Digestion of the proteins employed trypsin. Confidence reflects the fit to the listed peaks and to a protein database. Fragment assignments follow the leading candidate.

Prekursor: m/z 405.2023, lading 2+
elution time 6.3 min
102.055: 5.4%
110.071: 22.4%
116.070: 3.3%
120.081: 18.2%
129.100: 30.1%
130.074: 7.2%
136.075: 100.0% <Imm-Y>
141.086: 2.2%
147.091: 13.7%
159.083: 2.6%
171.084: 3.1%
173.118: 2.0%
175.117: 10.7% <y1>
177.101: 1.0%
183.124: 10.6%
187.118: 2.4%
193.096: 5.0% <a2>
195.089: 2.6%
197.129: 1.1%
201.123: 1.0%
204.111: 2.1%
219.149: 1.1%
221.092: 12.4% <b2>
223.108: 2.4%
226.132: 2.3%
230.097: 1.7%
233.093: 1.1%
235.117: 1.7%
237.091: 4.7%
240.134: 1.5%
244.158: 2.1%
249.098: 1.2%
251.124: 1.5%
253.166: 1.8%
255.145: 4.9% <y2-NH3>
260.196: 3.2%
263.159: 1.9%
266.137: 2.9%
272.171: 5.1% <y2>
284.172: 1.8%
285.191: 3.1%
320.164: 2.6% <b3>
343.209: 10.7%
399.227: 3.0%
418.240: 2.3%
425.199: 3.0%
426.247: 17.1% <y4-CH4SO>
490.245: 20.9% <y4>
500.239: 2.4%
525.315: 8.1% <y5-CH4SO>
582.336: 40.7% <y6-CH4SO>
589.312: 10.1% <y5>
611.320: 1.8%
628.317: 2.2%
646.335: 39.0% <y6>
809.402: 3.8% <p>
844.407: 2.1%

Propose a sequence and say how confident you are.
YGVAM[+15.9949]PR (0.98)

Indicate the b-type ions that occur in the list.
b2 and b3.

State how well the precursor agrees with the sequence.
The theoretical m/z is 405.2024, which gives an error of -0.1 ppm.

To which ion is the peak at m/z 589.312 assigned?
m/z 589.312 is identified as y5, representing the last 5 residues (VAMPR), charge 1+.